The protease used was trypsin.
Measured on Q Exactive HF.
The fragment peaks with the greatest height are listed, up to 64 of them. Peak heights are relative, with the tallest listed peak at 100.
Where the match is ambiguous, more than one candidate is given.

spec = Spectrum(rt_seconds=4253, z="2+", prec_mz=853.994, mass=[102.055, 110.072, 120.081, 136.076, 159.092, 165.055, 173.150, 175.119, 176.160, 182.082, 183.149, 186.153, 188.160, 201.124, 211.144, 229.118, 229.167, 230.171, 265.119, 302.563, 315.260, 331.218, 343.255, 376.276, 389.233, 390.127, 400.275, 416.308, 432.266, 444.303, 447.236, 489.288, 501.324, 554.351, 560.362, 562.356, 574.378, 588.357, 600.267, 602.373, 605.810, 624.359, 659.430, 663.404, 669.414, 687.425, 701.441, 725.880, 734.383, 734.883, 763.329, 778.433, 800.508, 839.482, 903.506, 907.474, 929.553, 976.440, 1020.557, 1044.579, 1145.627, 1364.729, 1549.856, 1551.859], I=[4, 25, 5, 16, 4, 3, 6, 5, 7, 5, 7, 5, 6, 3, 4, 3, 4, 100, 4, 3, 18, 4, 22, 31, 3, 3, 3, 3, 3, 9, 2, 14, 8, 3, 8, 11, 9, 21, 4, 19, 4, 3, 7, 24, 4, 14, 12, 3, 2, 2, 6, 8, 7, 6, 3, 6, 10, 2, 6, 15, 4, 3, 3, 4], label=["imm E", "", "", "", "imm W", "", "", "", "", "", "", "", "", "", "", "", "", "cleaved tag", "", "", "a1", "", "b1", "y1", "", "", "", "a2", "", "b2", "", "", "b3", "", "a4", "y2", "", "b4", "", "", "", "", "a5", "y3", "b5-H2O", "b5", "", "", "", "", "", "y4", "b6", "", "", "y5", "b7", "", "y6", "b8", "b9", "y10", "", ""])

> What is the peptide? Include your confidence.
[+229.1629]-LTGSVLEDTWK[+229.1629]
Confidence: 99%
Alternative assignments: none

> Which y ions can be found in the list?
y1, y2, y3, y4, y5, y6 and y10.

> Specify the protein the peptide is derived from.
Polyadenylate-binding protein-interacting protein 1 (Paip1, Q8VE62), residues 246 to 256.